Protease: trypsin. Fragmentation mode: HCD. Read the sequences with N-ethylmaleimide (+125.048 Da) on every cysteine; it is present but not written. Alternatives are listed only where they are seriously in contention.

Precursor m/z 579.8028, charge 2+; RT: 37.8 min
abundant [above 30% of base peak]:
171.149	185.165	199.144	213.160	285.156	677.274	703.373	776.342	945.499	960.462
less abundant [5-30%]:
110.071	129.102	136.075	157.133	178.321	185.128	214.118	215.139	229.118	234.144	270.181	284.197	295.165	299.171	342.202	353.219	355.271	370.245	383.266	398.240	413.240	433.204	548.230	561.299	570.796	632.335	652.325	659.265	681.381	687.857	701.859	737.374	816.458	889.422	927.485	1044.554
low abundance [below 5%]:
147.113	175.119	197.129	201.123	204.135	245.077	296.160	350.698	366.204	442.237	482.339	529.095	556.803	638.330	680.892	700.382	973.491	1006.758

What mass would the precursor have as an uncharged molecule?
The value is 1157.591 Da, the product of (m/z − 1.00728) and 2.

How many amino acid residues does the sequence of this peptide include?
A total of 12 residues.

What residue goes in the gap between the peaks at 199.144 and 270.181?
The residue mass of alanine (A) is 71.037, which matches the gap of 71.037.

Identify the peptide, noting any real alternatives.
VVALVEDGGDGK [99%]

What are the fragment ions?
960.462 y10; 171.149 a2; 776.342 y8; 199.144 b2; 677.274 y7; 270.181 b3; 342.202 internal-LVE; 889.422 y9; 383.266 b4; 433.204 y5; 548.230 y6; 570.796 p-H2O²⁺; 659.265 y7-H2O; 355.271 a4; 413.240 internal-ALVE; 284.197 internal-VAL; 129.102 y1-H2O; 204.135 y2; 147.113 y1

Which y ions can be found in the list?
y1, y2, y5, y6, y7, y8, y9 and y10.